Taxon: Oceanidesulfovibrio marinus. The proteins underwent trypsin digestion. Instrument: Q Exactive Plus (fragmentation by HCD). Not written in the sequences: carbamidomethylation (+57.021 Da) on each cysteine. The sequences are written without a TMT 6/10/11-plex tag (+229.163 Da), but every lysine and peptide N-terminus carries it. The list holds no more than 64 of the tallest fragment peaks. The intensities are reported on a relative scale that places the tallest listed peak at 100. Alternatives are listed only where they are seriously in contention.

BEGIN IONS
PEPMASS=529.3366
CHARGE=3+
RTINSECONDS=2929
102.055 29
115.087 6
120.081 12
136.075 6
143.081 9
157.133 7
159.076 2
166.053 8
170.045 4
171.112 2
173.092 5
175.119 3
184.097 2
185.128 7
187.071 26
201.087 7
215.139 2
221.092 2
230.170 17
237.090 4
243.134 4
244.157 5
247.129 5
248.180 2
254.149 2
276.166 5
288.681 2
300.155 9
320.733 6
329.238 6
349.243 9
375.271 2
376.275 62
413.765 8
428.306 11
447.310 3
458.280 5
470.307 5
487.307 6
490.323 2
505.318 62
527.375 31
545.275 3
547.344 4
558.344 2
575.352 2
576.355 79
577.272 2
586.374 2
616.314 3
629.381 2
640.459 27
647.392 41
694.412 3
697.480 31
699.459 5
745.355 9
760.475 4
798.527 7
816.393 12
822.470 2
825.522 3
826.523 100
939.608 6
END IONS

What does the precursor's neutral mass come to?
From (m/z − 1.00728) × 3 we get 1584.988 Da.

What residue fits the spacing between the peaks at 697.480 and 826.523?
The residue matching the gap of 129.043 is glutamate (E), residue mass 129.043.

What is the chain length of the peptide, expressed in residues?
The peptide is 11 residues long.

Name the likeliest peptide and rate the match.
VVVLGELAAEK, near certain, 99%

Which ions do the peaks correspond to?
[(376.275, "y(1)+"), (505.318, "y(2)+"), (576.355, "y(3)+"), (288.681, "y(3)++"), (647.392, "y(4)+"), (760.475, "y(5)+"), (629.381, "y(10)++"), (329.238, "b(1)+"), (428.306, "b(2)+"), (527.375, "b(3)+"), (640.459, "b(4)+"), (697.480, "b(5)+"), (826.523, "b(6)+"), (939.608, "b(7)+"), (487.307, "y(2)-H2O+"), (244.157, "y(2)-H2O++"), (558.344, "y(3)-H2O+"), (798.527, "a(6)+"), (115.087, "int. AA-CO"), (143.081, "int. AA"), (157.133, "int. LA-CO"), (159.076, "int. GE-CO"), (171.112, "int. LG"), (173.092, "int. AE-CO"), (185.128, "int. LA"), (187.071, "int. GE"), (201.087, "int. AE"), (215.139, "int. EL-CO"), (243.134, "int. EL"), (300.155, "int. LGE"), (102.055, "imm(E)"), (230.170, "tag ion")]

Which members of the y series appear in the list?
y1, y2, y3, y4, y5 and y10.